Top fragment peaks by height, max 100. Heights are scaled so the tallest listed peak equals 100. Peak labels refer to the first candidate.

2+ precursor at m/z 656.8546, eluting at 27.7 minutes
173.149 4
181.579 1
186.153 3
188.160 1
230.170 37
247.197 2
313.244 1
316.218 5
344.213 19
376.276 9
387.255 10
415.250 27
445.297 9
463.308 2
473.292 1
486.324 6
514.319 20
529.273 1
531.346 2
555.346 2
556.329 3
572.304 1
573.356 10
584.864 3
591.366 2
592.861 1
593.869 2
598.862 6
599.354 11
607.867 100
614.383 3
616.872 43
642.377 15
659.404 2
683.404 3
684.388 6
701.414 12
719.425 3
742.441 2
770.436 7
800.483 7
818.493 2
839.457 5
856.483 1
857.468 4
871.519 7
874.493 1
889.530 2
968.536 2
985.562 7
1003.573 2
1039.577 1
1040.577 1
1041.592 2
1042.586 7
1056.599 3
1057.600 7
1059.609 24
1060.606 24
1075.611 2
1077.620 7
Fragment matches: 230.170 tag ion; 316.218 a1; 344.213 b1; 376.276 y1; 387.255 a2; 415.250 b2; 445.297 y2-H3PO4; 486.324 a3; 514.319 b3; 573.356 y3-H3PO4; 607.867 prec-H3PO4++; 614.383 a4; 642.377 b4; 701.414 y4-H3PO4; 742.441 a5; 770.436 b5; 800.483 y5-H3PO4; 839.457 b6-H3PO4; 871.519 y6-H3PO4
Sequence: [+229.1629]-NAVQQS[+79.9663]K[+229.1629]
Estimated confidence: 0.99
Elemental formula: C47[13C]8H96N13[15N]2O19P
Precursor mass error: -0.5 ppm
Explained intensity: 60%
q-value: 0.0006
Order not fixed by the main ion series: none

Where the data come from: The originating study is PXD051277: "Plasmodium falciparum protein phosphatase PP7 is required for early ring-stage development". This one is from Plasmodium falciparum 3D7. Sample details: strain: 3D7 DiCre PP7-HA:loxP; material: schizonts (saponin-lysed parasite pellet); medium: RPMI 1640 with Albumax II in human erythrocytes; extract: SMOAC phosphopeptide enrichment, basic reversed-phase fractionation; tmt channels: vehicle (DMSO) vs rapamycin-induced PP7 disruption, 5 each; fraction: fraction 4. Proteins were cut into peptides with trypsin. Spectra were acquired by HCD fragmentation; the instrument was Orbitrap Eclipse.